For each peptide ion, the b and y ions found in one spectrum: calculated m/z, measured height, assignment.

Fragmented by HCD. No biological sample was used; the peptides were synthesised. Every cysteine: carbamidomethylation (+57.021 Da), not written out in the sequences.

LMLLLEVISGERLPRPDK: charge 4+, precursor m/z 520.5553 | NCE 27
<pre>
147.11|2 <y1>
245.13|37 <b2>
358.22|14 <b3>
423.24|3 <y11(3+)>
456.26|2 <y12(3+)>
471.30|4 <b4>
499.28|2 <y13(3+)>
534.30|7 <y9(2+)>
536.97|17 <y14(3+)>
574.67|9 <y15(3+)>
577.82|31 <y10(2+)>
612.36|29 <y16(3+)>
634.36|30 <y11(2+)>
656.04|5 <y17(3+)>
683.89|42 <y12(2+)>
713.43|5 <b6>
748.41|57 <y13(2+)>
804.96|100 <y14(2+)>
861.50|22 <y15(2+)>
918.04|5 <y16(2+)>
</pre>

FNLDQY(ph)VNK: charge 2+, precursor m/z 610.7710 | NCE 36
<pre>
147.11|17 <y1>
261.16|41 <y2>
262.12|100 <b2>
360.22|25 <y3>
375.20|3 <b3>
480.22|1 <y7(2+)>
490.23|3 <b4>
603.25|32 <y4>
731.31|20 <y5>
846.34|53 <y6>
959.42|32 <y7>
1073.47|6 <y8>
</pre>

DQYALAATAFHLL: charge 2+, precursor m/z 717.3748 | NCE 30
<pre>
244.09|100 <b2>
407.16|46 <b3>
478.19|31 <b4>
591.28|9 <b5>
662.31|5 <b6>
701.40|7 <y6>
733.35|2 <b7>
772.44|15 <y7>
843.47|24 <y8>
956.56|18 <y9>
1027.59|15 <y10>
1190.66|14 <y11>
</pre>

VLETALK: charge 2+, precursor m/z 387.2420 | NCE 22
<pre>
147.11|3 <y1>
213.16|28 <b2>
260.20|2 <y2>
331.23|2 <y3>
337.71|4 <y6(2+)>
342.20|1 <b3>
432.28|10 <y4>
561.32|100 <y5>
674.41|52 <y6>
</pre>

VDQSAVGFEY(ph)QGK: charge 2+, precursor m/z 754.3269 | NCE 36
<pre>
147.11|8 <y1>
204.13|15 <y2>
215.10|19 <b2>
332.19|18 <y3>
343.16|16 <b3>
430.19|5 <b4>
501.23|9 <b5>
575.22|41 <y4>
704.27|21 <y5>
851.33|22 <y6>
908.35|100 <y7>
1007.42|39 <y8>
1078.46|17 <y9>
1165.49|15 <y10>
</pre>

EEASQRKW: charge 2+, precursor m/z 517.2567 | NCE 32
<pre>
205.10|14 <y1>
259.09|24 <b2>
333.19|9 <y2>
352.70|19 <y5(2+)>
388.21|34 <y6(2+)>
415.21|25 <b7(2+)>
452.74|20 <y7(2+)>
489.29|13 <y3>
617.35|22 <y4>
704.38|51 <y5>
775.42|100 <y6>
829.42|17 <b7>
904.46|8 <y7>
</pre>

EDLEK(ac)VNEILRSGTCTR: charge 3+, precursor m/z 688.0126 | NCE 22
<pre>
245.08|7 <b2>
358.16|5 <b3>
419.20|8 <y7(2+)>
475.75|11 <y8(2+)>
487.20|4 <b4>
532.29|9 <y9(2+)>
537.24|3 <y4>
594.27|3 <y5>
596.81|7 <y10(2+)>
653.83|100 <y11(2+)>
657.31|6 <b5>
681.30|1 <y6>
691.37|1 <b11(2+)>
703.36|98 <y12(2+)>
756.38|4 <b6>
788.42|77 <y13(2+)>
852.94|49 <y14(2+)>
909.48|18 <y15(2+)>
966.99|3 <y16(2+)>
</pre>

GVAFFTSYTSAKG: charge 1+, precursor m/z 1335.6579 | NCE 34
<pre>
157.10|22 <b2>
204.13|30 <y2>
228.13|100 <b3>
275.17|18 <y3>
362.20|28 <y4>
375.20|39 <b4>
463.25|42 <y5>
522.27|14 <b5>
623.32|10 <b6>
626.31|27 <y6>
710.35|5 <b7>
713.35|26 <y7>
814.39|22 <y8>
961.46|14 <y9>
1179.57|7 <y11>
</pre>

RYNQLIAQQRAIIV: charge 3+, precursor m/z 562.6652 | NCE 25
<pre>
118.09|13 <y1>
231.17|18 <y2>
281.64|4 <b4(2+)>
338.18|9 <b5(2+)>
394.72|6 <b6(2+)>
430.24|3 <b7(2+)>
562.27|16 <b4>
571.39|2 <y5>
636.35|4 <b10(2+)>
671.87|24 <b11(2+)>
675.36|17 <b5>
699.45|4 <y6>
728.41|100 <b12(2+)>
784.95|61 <b13(2+)>
788.44|6 <b6>
827.51|5 <y7>
859.48|2 <b7>
898.55|13 <y8>
1011.63|3 <y9>
</pre>

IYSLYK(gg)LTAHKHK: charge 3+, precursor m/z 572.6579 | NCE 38
<pre>
147.11|41 <y1>
277.15|37 <b2>
284.17|100 <y2>
364.19|22 <b3>
412.27|30 <y3>
538.82|26 <y8(2+)>
549.33|31 <y4>
620.36|83 <y5>
676.89|15 <y10(2+)>
720.41|51 <y11(2+)>
721.41|72 <y6>
801.94|16 <y12(2+)>
834.49|93 <y7>
1076.63|49 <y8>
1239.70|28 <y9>
</pre>

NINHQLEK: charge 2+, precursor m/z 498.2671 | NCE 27
<pre>
147.11|25 <y1>
228.13|29 <b2>
276.16|9 <y2>
342.18|4 <b3>
384.70|24 <y6(2+)>
389.24|6 <y3>
441.25|25 <y7(2+)>
479.24|6 <b4>
517.30|12 <y4>
607.29|10 <b5>
654.36|23 <y5>
720.38|15 <b6>
768.40|100 <y6>
849.42|27 <b7>
881.48|2 <y7>
</pre>